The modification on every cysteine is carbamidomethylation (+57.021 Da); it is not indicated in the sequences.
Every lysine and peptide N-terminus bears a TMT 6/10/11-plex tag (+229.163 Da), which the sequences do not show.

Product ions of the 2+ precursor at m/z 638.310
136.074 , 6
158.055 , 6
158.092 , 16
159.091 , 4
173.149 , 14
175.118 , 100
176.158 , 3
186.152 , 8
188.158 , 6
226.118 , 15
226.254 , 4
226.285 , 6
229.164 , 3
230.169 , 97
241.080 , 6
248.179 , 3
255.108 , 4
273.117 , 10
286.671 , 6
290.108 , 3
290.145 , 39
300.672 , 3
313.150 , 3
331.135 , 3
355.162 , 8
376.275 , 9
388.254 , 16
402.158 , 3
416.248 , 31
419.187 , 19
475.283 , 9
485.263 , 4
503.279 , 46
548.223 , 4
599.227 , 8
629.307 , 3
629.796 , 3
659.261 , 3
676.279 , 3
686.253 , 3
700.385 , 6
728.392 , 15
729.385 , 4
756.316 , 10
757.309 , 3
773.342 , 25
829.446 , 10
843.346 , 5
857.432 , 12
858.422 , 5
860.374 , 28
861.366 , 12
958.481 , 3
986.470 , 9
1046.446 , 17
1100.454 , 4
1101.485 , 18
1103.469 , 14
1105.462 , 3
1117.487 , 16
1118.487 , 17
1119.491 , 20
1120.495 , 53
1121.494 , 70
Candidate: WSPQEEDR (prob. 99%)
PTMs: only the fixed ones | Calculated mass: 1274.6094 Da | Intensity explained: 60% | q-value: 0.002 | Source protein: Cystatin-SA (CST2, P09228) | Protein positions: 21-28 | Organism: Homo sapiens
Explained peaks:
175.12: y(1)
230.17: cleaved tag
503.28: b(2)
290.15: y(2)
416.25: b(1)
860.37: y(7)
773.34: y(6)
419.19: y(3)
388.25: a(1)
158.09: y(1)-NH3
728.39: b(4)
226.12: int. PQ
857.43: b(5)
273.12: y(2)-NH3
756.32: y(6)-NH3
475.28: a(2)
986.47: b(6)
599.23: int. PQEED
355.16: int. PQE
843.35: y(7)-NH3
485.26: b(2)-H2O
548.22: y(4)
159.09: Imm-W
402.16: y(3)-NH3
629.31: parent-H2O²⁺
676.28: y(5)
659.26: y(5)-NH3
629.80: parent-NH3²⁺
958.48: a(6)
313.15: int. SPQ

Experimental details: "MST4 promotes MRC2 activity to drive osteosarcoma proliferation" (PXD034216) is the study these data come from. Taxonomy: Homo sapiens. Experimental condition: strain: SaOS-2; material: osteosarcoma cells; tmt mix: MST4 overexpression and empty vector control, three replicates each. Digest: trypsin. Tandem mass spectra were obtained on Orbitrap Fusion by means of HCD fragmentation.